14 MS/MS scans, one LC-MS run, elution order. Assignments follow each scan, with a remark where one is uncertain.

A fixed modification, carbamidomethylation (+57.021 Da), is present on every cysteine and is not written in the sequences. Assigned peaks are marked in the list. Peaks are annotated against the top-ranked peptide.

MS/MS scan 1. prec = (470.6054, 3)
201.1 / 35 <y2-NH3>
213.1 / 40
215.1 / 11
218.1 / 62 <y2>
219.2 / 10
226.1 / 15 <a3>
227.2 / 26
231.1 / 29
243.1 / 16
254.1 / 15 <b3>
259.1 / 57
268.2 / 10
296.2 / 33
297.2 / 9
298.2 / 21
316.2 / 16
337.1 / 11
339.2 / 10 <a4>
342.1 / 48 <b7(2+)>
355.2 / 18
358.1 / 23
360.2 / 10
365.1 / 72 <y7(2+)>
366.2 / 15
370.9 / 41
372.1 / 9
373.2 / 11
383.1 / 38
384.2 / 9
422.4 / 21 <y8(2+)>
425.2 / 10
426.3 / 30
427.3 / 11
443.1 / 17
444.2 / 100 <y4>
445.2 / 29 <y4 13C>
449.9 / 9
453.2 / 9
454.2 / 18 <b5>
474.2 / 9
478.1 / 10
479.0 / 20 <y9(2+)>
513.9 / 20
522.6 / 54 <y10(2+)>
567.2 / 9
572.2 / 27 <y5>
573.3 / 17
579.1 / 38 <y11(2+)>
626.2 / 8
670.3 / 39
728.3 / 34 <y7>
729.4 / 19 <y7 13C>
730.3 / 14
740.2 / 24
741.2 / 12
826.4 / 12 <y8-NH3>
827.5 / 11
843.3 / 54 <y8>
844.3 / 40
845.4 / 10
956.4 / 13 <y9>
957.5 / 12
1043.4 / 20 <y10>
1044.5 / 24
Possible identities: {"VT(-18.01)ALSIDGVKPEAK": "80%"}

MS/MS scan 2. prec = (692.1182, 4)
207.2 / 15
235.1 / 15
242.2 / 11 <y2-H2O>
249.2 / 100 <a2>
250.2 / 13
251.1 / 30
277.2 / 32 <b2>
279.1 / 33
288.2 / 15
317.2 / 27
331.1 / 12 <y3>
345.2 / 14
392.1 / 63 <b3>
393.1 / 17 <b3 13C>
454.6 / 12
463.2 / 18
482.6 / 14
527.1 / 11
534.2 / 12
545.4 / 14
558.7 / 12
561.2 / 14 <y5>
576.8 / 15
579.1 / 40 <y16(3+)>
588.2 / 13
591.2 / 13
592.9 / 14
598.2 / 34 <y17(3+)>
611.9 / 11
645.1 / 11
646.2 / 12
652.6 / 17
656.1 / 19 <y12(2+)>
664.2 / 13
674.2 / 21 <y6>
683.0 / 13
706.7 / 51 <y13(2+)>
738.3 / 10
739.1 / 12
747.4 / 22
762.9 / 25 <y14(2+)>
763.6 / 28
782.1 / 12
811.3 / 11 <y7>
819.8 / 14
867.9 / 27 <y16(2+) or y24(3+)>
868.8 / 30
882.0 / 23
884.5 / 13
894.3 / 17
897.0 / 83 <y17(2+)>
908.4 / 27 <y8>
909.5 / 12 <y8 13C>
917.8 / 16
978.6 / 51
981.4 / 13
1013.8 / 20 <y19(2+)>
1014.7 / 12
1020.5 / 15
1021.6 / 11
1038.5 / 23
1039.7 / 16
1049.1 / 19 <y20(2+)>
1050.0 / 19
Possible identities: {"YIDYLAAYGPIITGHAHPHITEAIK as its M+1 isotope": "99%"}

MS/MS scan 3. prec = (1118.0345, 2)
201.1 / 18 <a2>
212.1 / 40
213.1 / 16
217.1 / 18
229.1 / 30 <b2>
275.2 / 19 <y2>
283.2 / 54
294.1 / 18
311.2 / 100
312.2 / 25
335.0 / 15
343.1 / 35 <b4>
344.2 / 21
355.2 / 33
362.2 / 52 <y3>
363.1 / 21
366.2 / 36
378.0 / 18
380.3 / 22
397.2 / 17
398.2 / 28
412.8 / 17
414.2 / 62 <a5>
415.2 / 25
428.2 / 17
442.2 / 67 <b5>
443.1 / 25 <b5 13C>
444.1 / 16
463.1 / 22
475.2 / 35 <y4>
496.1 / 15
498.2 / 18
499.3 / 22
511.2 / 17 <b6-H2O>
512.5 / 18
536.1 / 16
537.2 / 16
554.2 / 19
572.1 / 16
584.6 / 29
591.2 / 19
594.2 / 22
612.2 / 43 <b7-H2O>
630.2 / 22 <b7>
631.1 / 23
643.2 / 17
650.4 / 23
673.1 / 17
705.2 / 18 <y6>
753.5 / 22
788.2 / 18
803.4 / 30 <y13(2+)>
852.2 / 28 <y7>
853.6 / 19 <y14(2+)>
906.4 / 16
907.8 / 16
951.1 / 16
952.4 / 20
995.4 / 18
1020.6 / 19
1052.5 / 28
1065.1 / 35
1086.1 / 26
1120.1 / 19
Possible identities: {"MPGGVSTPEQWLVM(+15.99)DDLSQK as its M+1 isotope": "95%"}

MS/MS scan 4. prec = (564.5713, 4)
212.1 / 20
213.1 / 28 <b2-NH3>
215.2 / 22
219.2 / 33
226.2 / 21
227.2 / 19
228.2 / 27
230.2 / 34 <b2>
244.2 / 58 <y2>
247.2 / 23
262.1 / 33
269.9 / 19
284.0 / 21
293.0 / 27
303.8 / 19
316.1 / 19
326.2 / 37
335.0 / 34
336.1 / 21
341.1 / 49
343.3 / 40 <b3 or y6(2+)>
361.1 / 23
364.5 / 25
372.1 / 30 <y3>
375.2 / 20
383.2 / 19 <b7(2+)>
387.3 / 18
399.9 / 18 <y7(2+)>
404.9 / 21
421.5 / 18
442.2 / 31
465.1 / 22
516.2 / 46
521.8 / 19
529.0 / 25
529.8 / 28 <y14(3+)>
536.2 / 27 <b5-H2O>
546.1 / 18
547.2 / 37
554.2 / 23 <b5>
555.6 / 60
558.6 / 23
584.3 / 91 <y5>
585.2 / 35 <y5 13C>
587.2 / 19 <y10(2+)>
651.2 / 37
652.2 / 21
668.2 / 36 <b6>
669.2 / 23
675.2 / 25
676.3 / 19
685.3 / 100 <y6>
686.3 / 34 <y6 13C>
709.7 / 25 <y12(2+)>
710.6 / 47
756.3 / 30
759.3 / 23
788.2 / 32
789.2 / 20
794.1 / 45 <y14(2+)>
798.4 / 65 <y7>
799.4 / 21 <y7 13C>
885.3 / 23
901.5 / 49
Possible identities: {"TKIPNNPAFVFNIITPDKPK as its M+1 isotope": "95%"}

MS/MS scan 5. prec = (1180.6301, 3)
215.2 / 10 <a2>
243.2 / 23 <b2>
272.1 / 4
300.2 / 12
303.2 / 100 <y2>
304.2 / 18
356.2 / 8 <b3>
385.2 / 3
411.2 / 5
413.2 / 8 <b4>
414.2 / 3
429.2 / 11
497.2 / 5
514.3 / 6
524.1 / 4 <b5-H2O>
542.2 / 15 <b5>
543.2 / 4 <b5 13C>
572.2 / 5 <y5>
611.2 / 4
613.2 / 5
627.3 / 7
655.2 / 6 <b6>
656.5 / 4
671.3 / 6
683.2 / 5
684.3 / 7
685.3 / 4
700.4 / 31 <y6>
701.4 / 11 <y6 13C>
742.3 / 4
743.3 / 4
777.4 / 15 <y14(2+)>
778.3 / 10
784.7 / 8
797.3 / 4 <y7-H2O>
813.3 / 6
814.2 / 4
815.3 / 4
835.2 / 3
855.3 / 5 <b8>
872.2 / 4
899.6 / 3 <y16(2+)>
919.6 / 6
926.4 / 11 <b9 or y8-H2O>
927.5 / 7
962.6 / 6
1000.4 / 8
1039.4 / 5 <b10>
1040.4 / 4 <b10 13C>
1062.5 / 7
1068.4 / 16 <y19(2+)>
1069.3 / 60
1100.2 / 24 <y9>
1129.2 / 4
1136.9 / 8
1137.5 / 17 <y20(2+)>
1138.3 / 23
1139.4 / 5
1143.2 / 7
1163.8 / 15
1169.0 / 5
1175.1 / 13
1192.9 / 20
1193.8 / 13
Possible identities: {"IELGEIEAALVQHPQLEDAAVIVREDQPGDKR as its M+1 isotope": "95%"}

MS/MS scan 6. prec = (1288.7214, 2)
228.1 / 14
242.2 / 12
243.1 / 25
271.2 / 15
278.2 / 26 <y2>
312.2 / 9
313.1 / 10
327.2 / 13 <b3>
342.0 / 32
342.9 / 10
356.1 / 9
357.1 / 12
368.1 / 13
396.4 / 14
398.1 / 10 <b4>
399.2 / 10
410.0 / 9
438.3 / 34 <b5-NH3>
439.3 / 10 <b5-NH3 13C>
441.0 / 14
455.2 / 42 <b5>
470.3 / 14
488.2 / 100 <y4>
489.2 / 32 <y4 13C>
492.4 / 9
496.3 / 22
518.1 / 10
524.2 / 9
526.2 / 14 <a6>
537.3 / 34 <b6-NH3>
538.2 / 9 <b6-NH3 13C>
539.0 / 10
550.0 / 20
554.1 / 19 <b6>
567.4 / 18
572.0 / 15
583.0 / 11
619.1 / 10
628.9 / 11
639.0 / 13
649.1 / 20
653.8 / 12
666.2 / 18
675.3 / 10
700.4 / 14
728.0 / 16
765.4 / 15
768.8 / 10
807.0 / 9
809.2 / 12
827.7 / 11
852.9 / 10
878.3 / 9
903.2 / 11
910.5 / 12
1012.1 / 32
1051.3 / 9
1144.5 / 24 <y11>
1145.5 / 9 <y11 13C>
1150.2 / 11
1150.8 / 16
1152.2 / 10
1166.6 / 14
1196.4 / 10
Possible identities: {"LVNAGVPVGNQAVVLAGINDSVPIMK as its M+1 isotope": "55%", "LVNAGVPVGN(+0.98)QAVVLAGINDSVPIMK": "5%"}

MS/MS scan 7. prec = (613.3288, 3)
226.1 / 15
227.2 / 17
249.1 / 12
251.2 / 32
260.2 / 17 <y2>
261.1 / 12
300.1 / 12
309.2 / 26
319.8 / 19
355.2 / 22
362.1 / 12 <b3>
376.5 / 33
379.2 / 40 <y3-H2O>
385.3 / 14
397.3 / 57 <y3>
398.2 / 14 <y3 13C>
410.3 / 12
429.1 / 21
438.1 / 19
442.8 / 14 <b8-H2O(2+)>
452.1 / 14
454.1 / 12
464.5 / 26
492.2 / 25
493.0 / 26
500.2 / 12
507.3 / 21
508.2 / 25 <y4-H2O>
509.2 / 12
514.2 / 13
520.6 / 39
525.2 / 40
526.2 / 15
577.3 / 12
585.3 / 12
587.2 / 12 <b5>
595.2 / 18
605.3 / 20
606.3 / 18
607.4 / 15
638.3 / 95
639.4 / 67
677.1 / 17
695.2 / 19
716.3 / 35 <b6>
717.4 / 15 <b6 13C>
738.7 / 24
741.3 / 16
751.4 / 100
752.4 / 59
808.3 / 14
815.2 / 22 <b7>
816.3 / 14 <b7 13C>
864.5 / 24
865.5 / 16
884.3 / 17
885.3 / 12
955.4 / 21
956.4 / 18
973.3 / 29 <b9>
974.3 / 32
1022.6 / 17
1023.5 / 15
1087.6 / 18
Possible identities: {"D(-18.01)YTPQEVSAIILEHLK": "55%", "DYT(-18.01)PQEVSAIILEHLK": "30%"}

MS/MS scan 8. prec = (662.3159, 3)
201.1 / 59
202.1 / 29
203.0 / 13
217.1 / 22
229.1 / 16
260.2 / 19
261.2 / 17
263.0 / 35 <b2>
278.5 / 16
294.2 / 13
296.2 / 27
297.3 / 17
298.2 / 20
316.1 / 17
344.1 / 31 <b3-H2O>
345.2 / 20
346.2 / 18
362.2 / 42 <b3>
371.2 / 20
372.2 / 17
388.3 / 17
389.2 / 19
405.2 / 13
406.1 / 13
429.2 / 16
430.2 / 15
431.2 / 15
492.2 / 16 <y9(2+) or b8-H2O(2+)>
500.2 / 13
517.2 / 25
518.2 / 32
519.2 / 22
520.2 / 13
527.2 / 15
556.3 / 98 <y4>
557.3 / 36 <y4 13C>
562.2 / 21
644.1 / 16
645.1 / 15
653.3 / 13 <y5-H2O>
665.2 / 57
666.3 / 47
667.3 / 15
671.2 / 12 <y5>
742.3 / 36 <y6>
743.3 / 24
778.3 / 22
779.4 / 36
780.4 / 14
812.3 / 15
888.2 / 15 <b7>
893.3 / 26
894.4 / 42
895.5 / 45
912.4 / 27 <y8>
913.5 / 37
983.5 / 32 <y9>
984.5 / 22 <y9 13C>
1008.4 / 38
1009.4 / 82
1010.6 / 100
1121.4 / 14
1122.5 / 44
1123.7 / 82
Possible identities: {"M(+15.99)DVFSEYLAGIADPFHR as its M+1 isotope": "99%"}

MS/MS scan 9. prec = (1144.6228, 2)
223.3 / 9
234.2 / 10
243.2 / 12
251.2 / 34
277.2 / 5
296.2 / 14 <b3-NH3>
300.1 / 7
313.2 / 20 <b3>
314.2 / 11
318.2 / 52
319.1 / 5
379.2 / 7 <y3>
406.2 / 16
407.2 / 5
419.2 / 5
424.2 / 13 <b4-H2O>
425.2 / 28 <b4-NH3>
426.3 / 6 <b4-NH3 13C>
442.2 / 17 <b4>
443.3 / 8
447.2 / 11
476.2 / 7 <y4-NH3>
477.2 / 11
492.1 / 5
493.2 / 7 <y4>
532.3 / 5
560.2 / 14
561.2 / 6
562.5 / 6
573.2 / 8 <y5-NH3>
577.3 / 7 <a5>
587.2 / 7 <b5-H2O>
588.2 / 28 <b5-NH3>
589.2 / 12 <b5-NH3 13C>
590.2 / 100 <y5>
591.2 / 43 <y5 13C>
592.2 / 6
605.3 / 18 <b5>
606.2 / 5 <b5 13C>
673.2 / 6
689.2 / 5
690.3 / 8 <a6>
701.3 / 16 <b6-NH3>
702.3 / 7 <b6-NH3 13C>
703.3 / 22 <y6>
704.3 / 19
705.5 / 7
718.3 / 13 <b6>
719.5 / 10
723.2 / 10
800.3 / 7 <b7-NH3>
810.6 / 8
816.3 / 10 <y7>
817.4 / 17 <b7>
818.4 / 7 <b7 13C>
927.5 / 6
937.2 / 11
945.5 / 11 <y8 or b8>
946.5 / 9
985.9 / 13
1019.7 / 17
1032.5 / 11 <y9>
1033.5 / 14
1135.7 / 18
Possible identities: {"QALEYLVQGGPVSEILPNGFR as its M+1 isotope": "75%", "Q(+0.98)ALEYLVQGGPVSEILPNGFR": "10%"}

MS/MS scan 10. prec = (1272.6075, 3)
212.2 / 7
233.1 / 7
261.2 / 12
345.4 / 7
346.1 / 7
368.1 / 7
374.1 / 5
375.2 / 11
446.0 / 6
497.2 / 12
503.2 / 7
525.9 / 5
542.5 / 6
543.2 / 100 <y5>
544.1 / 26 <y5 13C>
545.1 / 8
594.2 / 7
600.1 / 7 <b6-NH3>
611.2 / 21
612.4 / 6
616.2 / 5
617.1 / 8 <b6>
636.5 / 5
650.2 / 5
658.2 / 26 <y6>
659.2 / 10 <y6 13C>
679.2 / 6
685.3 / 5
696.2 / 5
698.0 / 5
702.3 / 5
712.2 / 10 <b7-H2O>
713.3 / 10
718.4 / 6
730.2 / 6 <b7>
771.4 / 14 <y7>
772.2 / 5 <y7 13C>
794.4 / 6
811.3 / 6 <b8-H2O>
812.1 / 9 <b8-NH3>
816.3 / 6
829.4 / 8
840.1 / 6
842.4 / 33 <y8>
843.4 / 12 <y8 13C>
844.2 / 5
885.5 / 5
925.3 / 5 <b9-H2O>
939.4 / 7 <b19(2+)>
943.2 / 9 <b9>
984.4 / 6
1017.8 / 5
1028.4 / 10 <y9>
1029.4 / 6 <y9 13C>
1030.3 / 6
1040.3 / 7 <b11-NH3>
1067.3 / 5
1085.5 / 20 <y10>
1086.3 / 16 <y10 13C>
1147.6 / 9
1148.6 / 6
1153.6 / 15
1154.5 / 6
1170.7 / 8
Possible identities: {"NDNTGDIVNGGLPNGVENPYITSSDWGWAIDPTGLR as its M+1 isotope": "80%", "NDNTGDIVNGGLPN(+0.98)GVENPYITSSDWGWAIDPTGLR": "5%"}

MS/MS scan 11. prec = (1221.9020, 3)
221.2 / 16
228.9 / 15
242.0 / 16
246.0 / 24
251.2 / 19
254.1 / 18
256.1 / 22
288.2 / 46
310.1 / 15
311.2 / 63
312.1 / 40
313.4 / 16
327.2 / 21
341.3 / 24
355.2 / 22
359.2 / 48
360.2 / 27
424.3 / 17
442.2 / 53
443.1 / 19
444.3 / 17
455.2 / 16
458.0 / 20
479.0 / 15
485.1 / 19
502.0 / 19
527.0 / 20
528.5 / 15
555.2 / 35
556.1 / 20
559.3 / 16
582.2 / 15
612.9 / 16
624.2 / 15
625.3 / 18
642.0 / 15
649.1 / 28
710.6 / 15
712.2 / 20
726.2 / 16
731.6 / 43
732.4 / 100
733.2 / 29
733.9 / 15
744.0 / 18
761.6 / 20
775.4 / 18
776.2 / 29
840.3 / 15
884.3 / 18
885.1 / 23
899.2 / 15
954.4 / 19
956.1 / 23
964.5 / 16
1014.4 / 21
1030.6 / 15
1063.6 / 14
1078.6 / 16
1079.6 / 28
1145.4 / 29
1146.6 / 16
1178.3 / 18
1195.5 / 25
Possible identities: unknown

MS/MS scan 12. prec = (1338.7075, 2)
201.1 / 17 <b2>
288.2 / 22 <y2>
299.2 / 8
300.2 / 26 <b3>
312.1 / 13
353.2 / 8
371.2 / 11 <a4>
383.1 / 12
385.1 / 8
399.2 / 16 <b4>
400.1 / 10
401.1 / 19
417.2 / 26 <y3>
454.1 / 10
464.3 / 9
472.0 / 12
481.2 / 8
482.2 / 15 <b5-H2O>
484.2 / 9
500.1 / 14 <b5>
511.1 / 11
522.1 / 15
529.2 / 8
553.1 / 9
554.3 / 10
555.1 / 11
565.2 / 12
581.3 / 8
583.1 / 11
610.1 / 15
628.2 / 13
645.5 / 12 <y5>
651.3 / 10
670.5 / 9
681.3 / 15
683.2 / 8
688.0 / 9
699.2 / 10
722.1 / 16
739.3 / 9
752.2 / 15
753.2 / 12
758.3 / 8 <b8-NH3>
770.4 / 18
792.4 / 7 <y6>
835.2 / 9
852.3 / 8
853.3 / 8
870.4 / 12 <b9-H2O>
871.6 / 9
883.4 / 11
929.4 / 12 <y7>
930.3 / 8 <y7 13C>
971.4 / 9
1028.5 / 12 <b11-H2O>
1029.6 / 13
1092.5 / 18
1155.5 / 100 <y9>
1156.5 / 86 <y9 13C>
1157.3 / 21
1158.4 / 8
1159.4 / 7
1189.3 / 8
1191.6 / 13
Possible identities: {"EAVVTTSSLTGIVYVPEHFIDEIR as its M+1 isotope": "99%"}

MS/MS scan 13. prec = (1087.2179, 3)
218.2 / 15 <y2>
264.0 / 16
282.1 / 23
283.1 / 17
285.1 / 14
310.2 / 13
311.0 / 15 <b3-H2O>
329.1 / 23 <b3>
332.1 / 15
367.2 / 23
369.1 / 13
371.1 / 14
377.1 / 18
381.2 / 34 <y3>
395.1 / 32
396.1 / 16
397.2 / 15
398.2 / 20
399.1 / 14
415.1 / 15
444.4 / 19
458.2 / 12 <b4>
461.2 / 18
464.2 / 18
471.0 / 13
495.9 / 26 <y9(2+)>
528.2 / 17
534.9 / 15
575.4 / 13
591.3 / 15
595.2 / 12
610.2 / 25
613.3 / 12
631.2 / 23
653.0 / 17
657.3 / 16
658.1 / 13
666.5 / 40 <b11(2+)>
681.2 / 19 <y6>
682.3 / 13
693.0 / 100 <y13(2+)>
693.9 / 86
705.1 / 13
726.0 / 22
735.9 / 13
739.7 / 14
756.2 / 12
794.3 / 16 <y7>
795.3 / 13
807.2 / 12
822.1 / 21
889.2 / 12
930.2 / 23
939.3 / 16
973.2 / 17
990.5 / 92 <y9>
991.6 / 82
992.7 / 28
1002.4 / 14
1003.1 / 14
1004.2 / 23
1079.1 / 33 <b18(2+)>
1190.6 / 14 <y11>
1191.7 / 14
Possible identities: {"AKEEFEEFLHAFYFSPPSIPVISNVYAK": "99%"}

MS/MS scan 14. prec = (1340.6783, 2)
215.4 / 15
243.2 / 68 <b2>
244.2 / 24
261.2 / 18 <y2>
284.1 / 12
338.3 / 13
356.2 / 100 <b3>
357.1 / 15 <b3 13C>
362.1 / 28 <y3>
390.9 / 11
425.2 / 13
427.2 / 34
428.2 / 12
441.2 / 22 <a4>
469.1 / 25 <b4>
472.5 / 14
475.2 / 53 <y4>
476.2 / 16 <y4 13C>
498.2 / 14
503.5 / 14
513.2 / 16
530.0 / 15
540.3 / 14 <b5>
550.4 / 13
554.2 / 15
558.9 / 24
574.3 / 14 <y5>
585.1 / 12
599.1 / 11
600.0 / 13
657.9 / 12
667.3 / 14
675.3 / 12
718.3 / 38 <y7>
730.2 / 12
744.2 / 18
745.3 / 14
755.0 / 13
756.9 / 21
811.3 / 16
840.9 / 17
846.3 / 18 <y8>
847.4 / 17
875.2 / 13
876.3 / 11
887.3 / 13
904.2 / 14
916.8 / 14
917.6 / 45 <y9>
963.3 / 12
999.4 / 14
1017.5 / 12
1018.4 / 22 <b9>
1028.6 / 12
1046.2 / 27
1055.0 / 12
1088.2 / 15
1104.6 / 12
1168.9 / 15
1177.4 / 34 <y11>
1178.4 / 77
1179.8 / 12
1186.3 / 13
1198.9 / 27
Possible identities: {"IELIASEN(+0.98)FVSEAVMEAQGSVLTNK": "55%", "IELIASENFVSEAVMEAQGSVLTNK as its M+1 isotope": "35%"}

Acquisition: Sample from Bacillus subtilis subsp. subtilis NCIB 3610 = ATCC 6051 = DSM 10. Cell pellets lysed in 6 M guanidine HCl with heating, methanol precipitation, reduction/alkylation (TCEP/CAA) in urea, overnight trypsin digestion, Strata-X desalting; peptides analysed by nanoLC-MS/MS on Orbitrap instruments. Conditions of this sample: strain: NCIB 3610; material: pellicle biofilm cells; time: 32 h. Proteins were digested with trypsin. Fragmentation used: HCD. Fragments were measured at unit resolution, so match them within 0.5 m/z.